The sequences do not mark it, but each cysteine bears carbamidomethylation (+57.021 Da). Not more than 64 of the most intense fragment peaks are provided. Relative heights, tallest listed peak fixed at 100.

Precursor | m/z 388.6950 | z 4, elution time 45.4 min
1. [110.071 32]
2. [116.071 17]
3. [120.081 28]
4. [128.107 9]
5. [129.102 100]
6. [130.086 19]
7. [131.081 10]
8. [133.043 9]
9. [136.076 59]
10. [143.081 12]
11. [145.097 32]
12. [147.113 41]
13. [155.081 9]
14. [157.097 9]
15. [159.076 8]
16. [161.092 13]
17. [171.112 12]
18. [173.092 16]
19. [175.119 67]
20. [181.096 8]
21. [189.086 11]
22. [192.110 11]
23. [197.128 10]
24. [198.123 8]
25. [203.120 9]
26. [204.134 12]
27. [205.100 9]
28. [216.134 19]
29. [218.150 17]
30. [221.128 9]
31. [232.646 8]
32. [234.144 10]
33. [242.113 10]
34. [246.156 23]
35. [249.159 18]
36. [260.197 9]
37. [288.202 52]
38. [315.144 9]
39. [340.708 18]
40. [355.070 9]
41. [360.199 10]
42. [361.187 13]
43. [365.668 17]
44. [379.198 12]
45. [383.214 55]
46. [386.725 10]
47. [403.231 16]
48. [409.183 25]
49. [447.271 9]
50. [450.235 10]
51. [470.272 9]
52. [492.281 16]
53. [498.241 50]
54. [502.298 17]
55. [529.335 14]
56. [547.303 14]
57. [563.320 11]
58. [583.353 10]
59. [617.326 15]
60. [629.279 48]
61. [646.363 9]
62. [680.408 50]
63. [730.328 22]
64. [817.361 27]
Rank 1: SKYLATASTMDHAR [99%]
Elemental formula: C65H106N20O22S
Precursor mass error: -0.1 ppm
Explained intensity: 49%
Source protein: Myelin basic protein (Mbp, P04370)
Location: 144-157
Taxon: Mus musculus
Stretches of unproven order: S1-K2, T6-A7
Labelled peaks: [(110.071, "imm. H"), (131.081, "AS-28 internal"), (136.076, "imm. Y"), (145.097, "AT-28 internal"), (155.081, "AT-18 internal"), (159.076, "AS internal"), (161.092, "ST-28 internal"), (173.092, "AT internal"), (175.119, "y1"), (181.096, "b3-18^2"), (189.086, "ST internal"), (192.110, "y3^2"), (198.123, "b2-18"), (216.134, "b2"), (246.156, "y2"), (315.144, "y5^2"), (361.187, "b3-18"), (365.668, "y6^2"), (379.198, "b3"), (383.214, "y3"), (409.183, "y7^2"), (492.281, "b4"), (498.241, "y4"), (563.320, "b5"), (629.279, "y5"), (730.328, "y6"), (817.361, "y7")]

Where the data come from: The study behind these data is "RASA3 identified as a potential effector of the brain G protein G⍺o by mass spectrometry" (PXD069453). Sample: Mus musculus. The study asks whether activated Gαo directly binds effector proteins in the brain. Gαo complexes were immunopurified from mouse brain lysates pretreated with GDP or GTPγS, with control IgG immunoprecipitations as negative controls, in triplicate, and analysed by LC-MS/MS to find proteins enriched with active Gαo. Protease for the digest: trypsin. Instrument: Q Exactive Plus, HCD.